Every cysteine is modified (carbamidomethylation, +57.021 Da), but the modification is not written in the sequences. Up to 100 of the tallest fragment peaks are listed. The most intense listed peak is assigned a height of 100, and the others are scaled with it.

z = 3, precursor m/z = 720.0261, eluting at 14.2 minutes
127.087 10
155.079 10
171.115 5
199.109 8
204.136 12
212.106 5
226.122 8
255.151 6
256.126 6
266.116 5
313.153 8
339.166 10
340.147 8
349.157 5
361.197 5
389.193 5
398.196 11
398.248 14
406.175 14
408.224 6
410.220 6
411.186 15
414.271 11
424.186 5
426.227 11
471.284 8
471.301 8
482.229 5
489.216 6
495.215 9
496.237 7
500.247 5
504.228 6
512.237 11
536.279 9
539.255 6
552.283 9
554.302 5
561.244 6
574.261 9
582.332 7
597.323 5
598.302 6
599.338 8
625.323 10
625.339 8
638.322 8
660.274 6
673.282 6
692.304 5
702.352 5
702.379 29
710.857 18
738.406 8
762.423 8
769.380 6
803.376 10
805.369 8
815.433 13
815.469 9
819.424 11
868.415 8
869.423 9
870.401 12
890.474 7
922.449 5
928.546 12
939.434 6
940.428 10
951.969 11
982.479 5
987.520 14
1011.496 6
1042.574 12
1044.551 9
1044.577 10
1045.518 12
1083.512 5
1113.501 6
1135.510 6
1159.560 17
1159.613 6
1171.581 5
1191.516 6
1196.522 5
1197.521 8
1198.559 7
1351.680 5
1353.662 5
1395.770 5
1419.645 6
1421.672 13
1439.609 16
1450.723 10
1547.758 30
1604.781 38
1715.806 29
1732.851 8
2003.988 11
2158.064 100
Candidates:
* GPTGLQGPPGHDGPAGYQGPIGK: 99%
Matched intensity: 46%
Bond coverage: 17 of 22
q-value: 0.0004
Residues the ladder does not order: G1-P2, G10-H11, Y17-Q18, P20-I21, G22-K23
Peak labels: 204.136 [y2]; 414.271 [y4]; 471.284 [y5]; 762.423 [y7]; 819.424 [y8]; 410.220 [y8^2]; 890.474 [y9]; 987.520 [y10]; 1044.551 [y11]; 1159.560 [y12]; 1353.662 [y14]; 1450.723 [y15]; 1547.758 [y16]; 1604.781 [y17]; 1732.851 [y18]; 951.969 [y20^2]; 2003.988 [y21]; 155.079 [b2]; 256.126 [b3]; 313.153 [b4]; 426.227 [b5]; 554.302 [b6]; 500.247 [b11^2]; 582.332 [y6-NH3]; 1715.806 [y18-NH3]; 408.224 [b5-H2O]; 536.279 [b6-H2O]; 982.479 [b11-NH3]; 127.087 [a2]; 2158.064 [precursor]; 389.193 [internal-PPGH]; 406.175 [internal-GYQG]; 561.244 [internal-PPGHDG]; 574.261 [internal-PAGYQG]

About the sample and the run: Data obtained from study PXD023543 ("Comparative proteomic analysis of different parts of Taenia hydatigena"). Biological source: Taenia hydatigena. Enzymatic digestion was performed using trypsin. The instrument in this experiment was TripleTOF 5600.